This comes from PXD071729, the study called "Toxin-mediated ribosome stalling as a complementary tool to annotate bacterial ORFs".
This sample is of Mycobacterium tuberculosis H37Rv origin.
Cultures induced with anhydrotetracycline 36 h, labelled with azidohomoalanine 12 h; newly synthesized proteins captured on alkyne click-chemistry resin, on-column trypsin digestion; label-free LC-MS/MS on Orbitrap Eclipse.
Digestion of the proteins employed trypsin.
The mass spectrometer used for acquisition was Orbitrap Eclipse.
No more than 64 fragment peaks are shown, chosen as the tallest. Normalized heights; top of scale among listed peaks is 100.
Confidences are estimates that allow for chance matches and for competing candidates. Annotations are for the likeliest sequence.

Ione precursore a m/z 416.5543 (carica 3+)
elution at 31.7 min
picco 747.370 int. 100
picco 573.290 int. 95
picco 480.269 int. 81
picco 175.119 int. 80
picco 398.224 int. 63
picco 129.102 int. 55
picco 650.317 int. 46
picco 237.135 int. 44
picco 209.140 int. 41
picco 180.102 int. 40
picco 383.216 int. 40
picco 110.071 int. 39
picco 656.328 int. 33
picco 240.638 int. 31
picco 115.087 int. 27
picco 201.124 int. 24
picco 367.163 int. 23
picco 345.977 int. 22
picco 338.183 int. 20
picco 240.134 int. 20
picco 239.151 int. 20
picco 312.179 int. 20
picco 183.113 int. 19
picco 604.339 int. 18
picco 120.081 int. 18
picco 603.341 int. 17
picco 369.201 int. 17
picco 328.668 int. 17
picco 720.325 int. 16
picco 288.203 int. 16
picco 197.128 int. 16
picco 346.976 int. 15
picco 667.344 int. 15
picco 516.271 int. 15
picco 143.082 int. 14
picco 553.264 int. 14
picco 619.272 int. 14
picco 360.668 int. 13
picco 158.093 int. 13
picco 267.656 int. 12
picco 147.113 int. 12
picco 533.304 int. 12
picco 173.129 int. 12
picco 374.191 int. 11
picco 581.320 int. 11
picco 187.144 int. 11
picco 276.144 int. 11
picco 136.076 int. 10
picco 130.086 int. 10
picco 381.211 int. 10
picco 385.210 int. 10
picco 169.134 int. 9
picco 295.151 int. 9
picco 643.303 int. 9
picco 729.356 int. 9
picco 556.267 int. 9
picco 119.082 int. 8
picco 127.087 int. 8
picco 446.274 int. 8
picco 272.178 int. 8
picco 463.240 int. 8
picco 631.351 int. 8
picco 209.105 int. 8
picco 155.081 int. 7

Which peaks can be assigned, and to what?
imm H 110.071
y1-NH3 158.093
y1 175.119
a2 209.140
b2 237.135
y4²⁺ 240.638
b5-H2O²⁺ 267.656
y2-NH3 295.151
y2 312.179
b3 338.183
y3 383.216
y4-NH3 463.240
y4 480.269
y5 581.320
b6 667.344

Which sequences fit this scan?
HVTLTDTPAHR (almost certain, 99%)

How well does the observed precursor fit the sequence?
m/z (calc) = 416.5546; error = -0.6 ppm.

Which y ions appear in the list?
y1, y2, y3, y4 and y5.

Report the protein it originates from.
Trehalose-binding lipoprotein LpqY (lpqY, P9WGU9), residues 220 to 230.